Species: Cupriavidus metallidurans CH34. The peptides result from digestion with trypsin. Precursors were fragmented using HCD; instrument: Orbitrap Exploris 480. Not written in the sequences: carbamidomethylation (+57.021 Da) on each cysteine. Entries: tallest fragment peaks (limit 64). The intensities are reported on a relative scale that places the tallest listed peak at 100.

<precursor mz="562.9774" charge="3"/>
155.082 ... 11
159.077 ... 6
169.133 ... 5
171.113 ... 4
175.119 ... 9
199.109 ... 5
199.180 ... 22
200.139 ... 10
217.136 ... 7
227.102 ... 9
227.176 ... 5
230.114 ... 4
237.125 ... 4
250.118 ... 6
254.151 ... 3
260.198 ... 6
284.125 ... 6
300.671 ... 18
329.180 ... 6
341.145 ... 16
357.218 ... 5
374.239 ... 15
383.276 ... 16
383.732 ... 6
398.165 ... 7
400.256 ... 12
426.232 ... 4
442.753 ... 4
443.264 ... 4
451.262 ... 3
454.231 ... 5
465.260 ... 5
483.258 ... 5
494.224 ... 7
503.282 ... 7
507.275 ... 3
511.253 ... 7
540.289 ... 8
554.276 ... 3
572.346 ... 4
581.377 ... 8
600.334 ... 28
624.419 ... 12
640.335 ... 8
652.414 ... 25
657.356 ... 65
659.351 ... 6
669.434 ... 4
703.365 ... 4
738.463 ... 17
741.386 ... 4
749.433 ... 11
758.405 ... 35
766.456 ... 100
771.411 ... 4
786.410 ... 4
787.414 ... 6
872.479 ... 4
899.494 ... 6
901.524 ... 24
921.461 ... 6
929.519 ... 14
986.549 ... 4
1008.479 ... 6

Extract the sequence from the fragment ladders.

In neutral form, the 3+ precursor at m/z 562.9774 has a mass of 1685.910 Da.

y ions: C-terminus first, starting mass water plus a proton (19.018):
y2 260.198: +241.180 = a gap consistent with K + L/I
y3 374.239: +114.041 = N
y4 503.282: +129.043 = E
y5 600.334: +97.052 = P
y6 657.356: +57.022 = G
y7 758.405: +101.049 = T
y8 921.461: +163.056 = Y
Last y ion to whole peptide (MH+): 765.46 = a gap of unknown composition

b series, read from the N-terminus, starting from a proton (1.007):
b2 227.176: +226.169 = tentatively L/I + L/I
b3 383.276: +156.100 = R
b5 581.377: +198.101 = a gap consistent with P + T
b6 652.414: +71.037 = A
b7 766.456: +114.042 = N
b8 929.519: +163.063 = Y

The steps fix <226.169>R<198.101>ANYTGPEN<241.180>, where a mass stands for residues that they leave open.

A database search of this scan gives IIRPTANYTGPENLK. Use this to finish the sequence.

II accounts for the 226.169 gap (calc. 226.168).
PT accounts for the 198.101 gap (calc. 198.100).
LK accounts for the 241.180 gap (calc. 241.179).
Total: 1685.910 Da calculated, 1685.910 Da from the precursor.

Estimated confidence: confident, 99%
Assignments: 260.198 -> y(2)+ | 374.239 -> y(3)+ | 503.282 -> y(4)+ | 600.334 -> y(5)+ | 300.671 -> y(5)++ | 657.356 -> y(6)+ | 329.180 -> y(6)++ | 758.405 -> y(7)+ | 921.461 -> y(8)+ | 787.414 -> y(14)++ | 227.176 -> b(2)+ | 383.276 -> b(3)+ | 581.377 -> b(5)+ | 652.414 -> b(6)+ | 766.456 -> b(7)+ | 383.732 -> b(7)++ | 929.519 -> b(8)+ | 465.260 -> b(8)++ | 640.335 -> y(6)-NH3+ | 749.433 -> b(7)-NH3+ | 507.275 -> b(9)-NH3++ | 199.180 -> a(2)+ | 624.419 -> a(6)+ | 738.463 -> a(7)+ | 901.524 -> a(8)+ | 155.082 -> internal GP | 159.077 -> internal TG | 171.113 -> internal PT-CO | 199.109 -> internal PT | 227.102 -> internal PE | 284.125 -> internal GPE | 341.145 -> internal PEN | 398.165 -> internal GPEN | 454.231 -> internal PENL